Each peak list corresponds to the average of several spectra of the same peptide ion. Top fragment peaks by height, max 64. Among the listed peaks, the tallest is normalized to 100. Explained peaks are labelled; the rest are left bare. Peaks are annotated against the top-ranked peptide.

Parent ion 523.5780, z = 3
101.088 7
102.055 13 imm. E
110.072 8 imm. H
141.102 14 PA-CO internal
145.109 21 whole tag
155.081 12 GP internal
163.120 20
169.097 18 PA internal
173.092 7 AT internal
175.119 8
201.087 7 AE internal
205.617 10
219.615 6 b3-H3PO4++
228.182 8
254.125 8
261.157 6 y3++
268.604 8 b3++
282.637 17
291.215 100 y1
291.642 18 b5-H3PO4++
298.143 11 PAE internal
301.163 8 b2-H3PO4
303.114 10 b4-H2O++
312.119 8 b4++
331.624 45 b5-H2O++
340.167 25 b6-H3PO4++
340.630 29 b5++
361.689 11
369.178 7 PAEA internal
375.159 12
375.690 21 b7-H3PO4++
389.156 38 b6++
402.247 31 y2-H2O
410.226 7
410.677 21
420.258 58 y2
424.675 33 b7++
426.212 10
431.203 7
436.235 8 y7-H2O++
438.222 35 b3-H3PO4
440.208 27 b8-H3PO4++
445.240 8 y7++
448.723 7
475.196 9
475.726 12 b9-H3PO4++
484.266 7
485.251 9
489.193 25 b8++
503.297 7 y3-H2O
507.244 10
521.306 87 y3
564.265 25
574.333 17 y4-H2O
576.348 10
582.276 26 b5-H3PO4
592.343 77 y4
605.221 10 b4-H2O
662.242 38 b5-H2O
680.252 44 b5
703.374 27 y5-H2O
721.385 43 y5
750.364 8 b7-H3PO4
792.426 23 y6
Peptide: [+144.1021]-SS[+79.9663]HSGPAEATEK[+144.1021]
P(correct): 70%
Not ruled out: [+144.1021]-S[+79.9663]SHSGPAEATEK[+144.1021] - 30%
These differ only in where the modification sits.

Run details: The sample originates from Mus musculus. The fragments were produced by HCD.